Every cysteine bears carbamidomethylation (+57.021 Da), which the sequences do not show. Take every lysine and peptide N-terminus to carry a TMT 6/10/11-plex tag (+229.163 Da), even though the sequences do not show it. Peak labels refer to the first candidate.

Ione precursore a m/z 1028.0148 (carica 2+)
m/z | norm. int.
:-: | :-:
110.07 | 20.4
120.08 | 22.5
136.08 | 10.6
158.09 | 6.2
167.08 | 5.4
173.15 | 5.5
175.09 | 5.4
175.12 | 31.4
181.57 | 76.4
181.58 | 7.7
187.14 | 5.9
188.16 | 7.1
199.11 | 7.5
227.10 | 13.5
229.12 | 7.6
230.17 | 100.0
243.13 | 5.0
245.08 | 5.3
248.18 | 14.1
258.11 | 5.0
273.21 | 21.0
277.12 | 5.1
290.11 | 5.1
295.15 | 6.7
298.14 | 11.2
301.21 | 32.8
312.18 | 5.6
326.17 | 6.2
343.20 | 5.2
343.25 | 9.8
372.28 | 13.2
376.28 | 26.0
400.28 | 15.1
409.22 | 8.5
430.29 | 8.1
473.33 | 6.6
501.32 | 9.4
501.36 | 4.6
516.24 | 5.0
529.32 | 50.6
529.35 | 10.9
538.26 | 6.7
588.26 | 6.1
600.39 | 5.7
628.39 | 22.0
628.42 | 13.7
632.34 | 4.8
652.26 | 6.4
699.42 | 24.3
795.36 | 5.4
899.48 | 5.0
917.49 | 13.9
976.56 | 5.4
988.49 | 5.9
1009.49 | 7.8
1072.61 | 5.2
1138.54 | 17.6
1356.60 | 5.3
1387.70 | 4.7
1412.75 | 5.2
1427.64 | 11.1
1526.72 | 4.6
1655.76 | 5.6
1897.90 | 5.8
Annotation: 175.12 y1 +R; 409.22 y3 +FS; 538.26 y4 +E; 795.36 y6 +QE; 1009.49 y8 +TL; 1138.54 y9 +E; 1356.60 y10 +W[Dioxidation]; 1427.64 y11 +A; 1526.72 y12 +V; 1655.76 y13 +E; 301.21 b1 +A; 400.28 b2 +V; 529.32 b3 +E; 628.39 b4 +V; 699.42 b5 +A; 917.49 b6 +W[Dioxidation]; 158.09 y1-NH3; 899.48 b6-H2O; 273.21 a1; 372.28 a2; 501.32 a3; 600.39 a4; 229.12 internal VE; 258.11 internal QE; 277.12 internal EF; 290.11 internal AW[Dioxidation]; 343.20 internal TLQ; 120.08 imm(F); 230.17 intact tag
ID: AVEVAW[Dioxidation]ETLQEEFSR
Posterior probability: 90%
Modifications: dioxidation on W6; Formula: C88[13C]4H140N21[15N]O31; Theoretical neutral mass: 2054.0159 Da; Precursor error: -0.4 ppm; Explained intensity: 57%; Neutral mass: 2054.015 Da

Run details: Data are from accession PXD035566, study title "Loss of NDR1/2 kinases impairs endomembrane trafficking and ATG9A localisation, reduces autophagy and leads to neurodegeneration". This one is from Mus musculus. Conditions of this sample: strain: C57BL/6J background; material: hippocampus; time: postnatal day 20; extract: total proteome (phospho-enrichment flow-through), high-pH reversed-phase fraction; tmt mix: 5 control and 5 Ndr1/2 double knockout hippocampi; fraction: high-pH fraction 4. The enzyme used for digestion was trypsin. Recorded with HCD fragmentation (instrument: Orbitrap Eclipse).